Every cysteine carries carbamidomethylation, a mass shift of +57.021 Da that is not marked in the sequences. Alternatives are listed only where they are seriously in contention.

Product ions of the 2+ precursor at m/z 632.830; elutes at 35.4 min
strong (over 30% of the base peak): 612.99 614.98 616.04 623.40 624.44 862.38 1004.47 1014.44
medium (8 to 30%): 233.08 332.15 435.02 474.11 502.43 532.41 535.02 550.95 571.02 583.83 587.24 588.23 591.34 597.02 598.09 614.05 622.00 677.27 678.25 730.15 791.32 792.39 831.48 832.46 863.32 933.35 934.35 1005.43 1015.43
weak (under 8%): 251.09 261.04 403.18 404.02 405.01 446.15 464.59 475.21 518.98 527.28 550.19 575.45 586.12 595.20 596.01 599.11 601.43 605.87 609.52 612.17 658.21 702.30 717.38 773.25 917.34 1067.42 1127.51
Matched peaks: 677.27 y6+, 791.32 y7+ +N, 862.38 y8+ +A, 933.35 y9+ +A, 1004.47 y10+ +A, 261.04 b2+ +FL, 332.15 b3+ +A, 403.18 b4+ +A, 474.11 b5+ +A, 588.23 b6+ +N, 773.25 y7-H2O+, 550.19 y11-H2O++, 658.21 b7-NH3+, 233.08 a2+, 446.15 a5+, 623.40 precursor-H2O++, 863.32 y8+ iso1, 934.35 y9+ iso1, 1005.43 y10+ iso1
ID: FLAAANSNSLEK - more likely than not

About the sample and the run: enzyme=trypsin. Fragmentation: CID. The fragment scans are low resolution (about ±0.5 m/z).